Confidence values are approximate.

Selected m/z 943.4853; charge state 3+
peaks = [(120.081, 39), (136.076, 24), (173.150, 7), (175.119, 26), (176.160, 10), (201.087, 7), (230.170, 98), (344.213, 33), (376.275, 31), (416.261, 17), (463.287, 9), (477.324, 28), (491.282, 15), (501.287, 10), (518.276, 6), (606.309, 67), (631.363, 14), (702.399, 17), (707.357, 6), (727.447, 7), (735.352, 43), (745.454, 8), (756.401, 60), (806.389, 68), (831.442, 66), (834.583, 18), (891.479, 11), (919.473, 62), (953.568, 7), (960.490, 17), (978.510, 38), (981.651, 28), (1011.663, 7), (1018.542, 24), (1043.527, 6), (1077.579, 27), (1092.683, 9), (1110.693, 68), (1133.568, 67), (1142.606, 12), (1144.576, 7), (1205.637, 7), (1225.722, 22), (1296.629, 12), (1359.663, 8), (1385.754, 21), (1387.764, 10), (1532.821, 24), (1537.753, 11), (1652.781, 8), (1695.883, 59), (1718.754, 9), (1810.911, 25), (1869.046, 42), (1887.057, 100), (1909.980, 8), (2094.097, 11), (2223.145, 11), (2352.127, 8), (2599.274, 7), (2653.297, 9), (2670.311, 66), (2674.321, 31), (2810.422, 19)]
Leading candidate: (+229.16)-NFDEALVDYFC(+57.02)DEFK(+229.16)TK(+229.16) [firm]
Modifications: a TMT 6/10/11-plex tag on the N-terminus, carbamidomethylation on C11, a TMT 6/10/11-plex tag on K15 and a TMT 6/10/11-plex tag on K17 | Precursor error: -0.2 ppm | Bond coverage: 16 of 16 | From protein: Heat shock 70 kDa protein 4L (HSPA4L, O95757) | Precursor neutral mass: 2827.434 Da
Assignments:
376.275 y1
477.324 y2
834.583 y3
981.651 y4
1110.693 y5
1225.722 y6
1385.754 y7
1532.821 y8
1695.883 y9
1810.911 y10
1909.980 y11
2094.097 y13
2223.145 y14
344.213 b1
491.282 b2
606.309 b3
735.352 b4
806.389 b5
919.473 b6
1018.542 b7
1133.568 b8
1296.629 b9
1718.754 b12
2352.127 b15
1092.683 y5-H2O
463.287 a2
707.357 a4
891.479 a6
201.087 internal-EA
120.081 Imm-F
136.076 Imm-Y
230.170 cleaved tag

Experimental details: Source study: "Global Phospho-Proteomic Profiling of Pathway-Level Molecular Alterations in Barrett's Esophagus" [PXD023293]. Sample origin: Homo sapiens. Conditions of this sample: material: esophageal biopsy; multiplexed: Barrett's esophagus, paired adjacent normal and non-Barrett's control biopsies. Cleaved with trypsin. MS instrument: Q Exactive HF-X. Peaks come from MaxQuant's processed lists, in which most multiply charged fragments are given as 1+.